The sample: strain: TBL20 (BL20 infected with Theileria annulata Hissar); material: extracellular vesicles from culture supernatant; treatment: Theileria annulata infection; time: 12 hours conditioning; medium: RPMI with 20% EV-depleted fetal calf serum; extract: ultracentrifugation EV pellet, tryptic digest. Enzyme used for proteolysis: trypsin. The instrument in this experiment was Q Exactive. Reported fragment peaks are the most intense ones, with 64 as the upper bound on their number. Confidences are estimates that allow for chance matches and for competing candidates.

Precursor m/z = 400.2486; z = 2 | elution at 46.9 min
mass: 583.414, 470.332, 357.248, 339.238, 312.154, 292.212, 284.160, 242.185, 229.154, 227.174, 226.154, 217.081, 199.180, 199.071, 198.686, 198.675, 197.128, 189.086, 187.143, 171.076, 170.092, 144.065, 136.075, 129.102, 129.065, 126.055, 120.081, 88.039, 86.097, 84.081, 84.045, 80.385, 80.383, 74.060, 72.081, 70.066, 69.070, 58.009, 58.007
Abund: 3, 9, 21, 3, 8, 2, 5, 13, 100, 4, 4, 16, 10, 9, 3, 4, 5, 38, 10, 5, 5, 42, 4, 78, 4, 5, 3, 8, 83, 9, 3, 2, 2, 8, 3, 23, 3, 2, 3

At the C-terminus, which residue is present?
Leucine or isoleucine, L/I.

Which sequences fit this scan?
1. DTIIKPL | highly likely

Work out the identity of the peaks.
70.066 immonium P, 74.060 immonium T, 84.081 immonium K-NH3, 86.097 immonium L/I, 88.039 a1, 189.086 a2, 199.071 b2-H2O, 199.180 int. II-CO, 217.081 b2, 226.154 int. KP, 227.174 int. II, 229.154 y2, 242.185 int. IK, 292.212 y5++, 312.154 b3-H2O, 339.238 y3-H2O, 357.248 y3, 470.332 y4, 583.414 y5

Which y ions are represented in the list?
y2, y3, y4 and y5.

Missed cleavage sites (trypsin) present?
No.

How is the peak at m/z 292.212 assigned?
Peak m/z 292.212 -> y5++: the last 5 residues (IIKPL), charge 2+.